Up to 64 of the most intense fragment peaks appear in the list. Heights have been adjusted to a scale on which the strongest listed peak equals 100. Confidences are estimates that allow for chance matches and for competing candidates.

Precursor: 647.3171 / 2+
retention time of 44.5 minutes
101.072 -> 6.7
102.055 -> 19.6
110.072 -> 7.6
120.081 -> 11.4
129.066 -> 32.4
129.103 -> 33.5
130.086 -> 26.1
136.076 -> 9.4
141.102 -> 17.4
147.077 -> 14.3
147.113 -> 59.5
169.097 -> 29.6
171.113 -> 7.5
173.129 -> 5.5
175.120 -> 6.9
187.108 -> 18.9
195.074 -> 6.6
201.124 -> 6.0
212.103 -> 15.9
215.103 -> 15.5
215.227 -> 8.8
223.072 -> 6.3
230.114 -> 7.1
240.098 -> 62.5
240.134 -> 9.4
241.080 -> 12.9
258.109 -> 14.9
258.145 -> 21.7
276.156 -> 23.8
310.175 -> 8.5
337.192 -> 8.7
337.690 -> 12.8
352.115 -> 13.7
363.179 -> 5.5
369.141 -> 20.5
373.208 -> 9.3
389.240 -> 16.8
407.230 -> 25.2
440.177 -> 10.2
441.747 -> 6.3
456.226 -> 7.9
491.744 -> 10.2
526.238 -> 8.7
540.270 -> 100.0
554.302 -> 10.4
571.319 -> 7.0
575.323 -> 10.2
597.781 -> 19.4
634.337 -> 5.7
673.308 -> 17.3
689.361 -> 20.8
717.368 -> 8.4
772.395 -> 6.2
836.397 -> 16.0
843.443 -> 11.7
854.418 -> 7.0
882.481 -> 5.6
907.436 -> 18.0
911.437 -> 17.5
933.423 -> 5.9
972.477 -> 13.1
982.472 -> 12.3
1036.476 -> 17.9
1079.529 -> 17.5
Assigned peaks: y1 +K (147.113) | y2 +Y (310.175) | y3 +P (407.230) | y4 +F (554.302) | y5 +Y (717.368) | y6 +H (854.418) | y7 +G (911.437) | y7++ (456.226) | y8 +A (982.472) | y8++ (491.744) | y9 +P (1079.529) | y9++ (540.270) | y10++ +D (597.781) | b2 +VD (215.103) | y1-H2O (129.103) | y1-NH3 (130.086) | a2 (187.108) | internal-PAGH (363.179) | internal-PAGHY (526.238) | internal-PAGHYF (673.308) | imm. H (110.072) | imm. F (120.081) | imm. Y (136.076)
Suggested sequence: VDPAGHYFPYK - near certain
Elemental formula: C63H84N14O16
Monoisotopic mass: 1292.6190 Da
From protein: Proteasome subunit alpha type (Esi_0188_0013, D7FPB2)
Protein's organism: Ectocarpus siliculosus
Precursor neutral mass: 1292.620 Da
Peptide ends: one end was not made by the enzyme

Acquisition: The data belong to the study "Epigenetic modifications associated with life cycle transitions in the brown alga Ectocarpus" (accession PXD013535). Organism: Ectocarpus siliculosus. Conditions of this sample: strain: Ec32; material: histones from isolated nuclei; extract: acid-extracted histones, SDS-PAGE gel band, protease digest. The proteins had been digested by trypsin. The spectra come from Q Exactive HF-X, and fragmentation was by HCD.